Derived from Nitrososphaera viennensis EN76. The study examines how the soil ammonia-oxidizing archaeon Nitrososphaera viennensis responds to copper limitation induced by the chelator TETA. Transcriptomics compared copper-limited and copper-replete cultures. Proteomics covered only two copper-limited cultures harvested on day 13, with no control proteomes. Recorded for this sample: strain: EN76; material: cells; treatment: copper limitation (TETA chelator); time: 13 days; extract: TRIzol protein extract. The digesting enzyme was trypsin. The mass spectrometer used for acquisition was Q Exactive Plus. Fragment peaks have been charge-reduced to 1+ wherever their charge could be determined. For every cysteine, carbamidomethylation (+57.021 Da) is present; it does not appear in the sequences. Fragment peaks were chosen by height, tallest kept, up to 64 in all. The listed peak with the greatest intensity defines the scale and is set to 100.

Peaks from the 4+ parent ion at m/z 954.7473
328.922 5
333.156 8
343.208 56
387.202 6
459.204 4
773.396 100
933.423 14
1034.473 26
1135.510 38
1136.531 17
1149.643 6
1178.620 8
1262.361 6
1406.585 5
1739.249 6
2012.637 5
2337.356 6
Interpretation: AFNLAEKYQLPVIHMLDKAIANSITTCPAFDPAR
Estimated confidence: low
Precursor neutral mass: 3814.960 Da
Assigned peaks: 773.396 y7; 343.208 y3; 1135.510 y10; 1034.473 y9; 933.423 y8; 1178.620 b10; 333.156 b3; 387.202 y7++